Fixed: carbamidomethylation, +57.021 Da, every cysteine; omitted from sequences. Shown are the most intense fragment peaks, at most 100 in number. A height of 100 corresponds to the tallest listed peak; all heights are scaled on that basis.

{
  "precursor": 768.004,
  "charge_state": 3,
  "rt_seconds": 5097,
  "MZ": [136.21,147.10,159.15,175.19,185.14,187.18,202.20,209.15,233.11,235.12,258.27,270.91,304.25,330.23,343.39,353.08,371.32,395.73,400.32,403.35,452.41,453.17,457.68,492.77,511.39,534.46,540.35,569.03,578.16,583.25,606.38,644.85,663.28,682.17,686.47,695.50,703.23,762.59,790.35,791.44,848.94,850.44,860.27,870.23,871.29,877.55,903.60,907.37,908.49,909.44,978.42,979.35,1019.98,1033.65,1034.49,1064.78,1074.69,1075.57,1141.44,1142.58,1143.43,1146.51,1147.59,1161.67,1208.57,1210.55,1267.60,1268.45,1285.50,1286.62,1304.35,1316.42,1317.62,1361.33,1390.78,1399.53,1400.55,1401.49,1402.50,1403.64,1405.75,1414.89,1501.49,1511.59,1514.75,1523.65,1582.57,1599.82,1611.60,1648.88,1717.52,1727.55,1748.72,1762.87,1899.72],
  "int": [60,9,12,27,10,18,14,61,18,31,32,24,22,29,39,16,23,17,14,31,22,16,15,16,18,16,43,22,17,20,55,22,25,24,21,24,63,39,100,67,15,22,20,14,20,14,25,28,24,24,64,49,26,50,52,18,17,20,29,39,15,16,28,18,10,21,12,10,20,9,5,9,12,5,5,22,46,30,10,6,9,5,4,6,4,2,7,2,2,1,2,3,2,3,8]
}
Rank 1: GEYPHWDAYSGNLSYHVER, carrying a sodium ion in place of a proton (+21.982 Da) at an undetermined site 90%
Protein's organism: Danio rerio | Neutral mass: 2300.990 Da
Fragment ions:
immonium Y: 136.21
immonium W: 159.15
y1: 175.19
y3(2+): 202.20
b2: 209.15
b4(2+): 235.12
y4(2+): 270.91
y2: 304.25
y6(2+): 395.73
y3: 403.35
y7(2+): 452.41
y4: 540.35
y11(2+): 663.28
y5-NH3: 686.47
y5: 703.23
y6: 790.35
y14(2+): 848.94
y7: 903.60
b7: 907.37
b8: 978.42
b8+i: 979.35
b18(2+): 1064.78
y9: 1074.69
b9: 1141.44
y10: 1161.67
b10-H2O: 1210.55
b11: 1285.50
b11+i: 1286.62
b12: 1399.53
b14-NH3: 1582.57
b14: 1599.82
b15: 1762.87
b16: 1899.72

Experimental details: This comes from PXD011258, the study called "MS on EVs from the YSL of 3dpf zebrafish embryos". Derived from Danio rerio. Protein digestion was performed with trypsin. Recorded with HCD fragmentation (instrument: LTQ Orbitrap). Fragment m/z values are accurate only to about 0.5.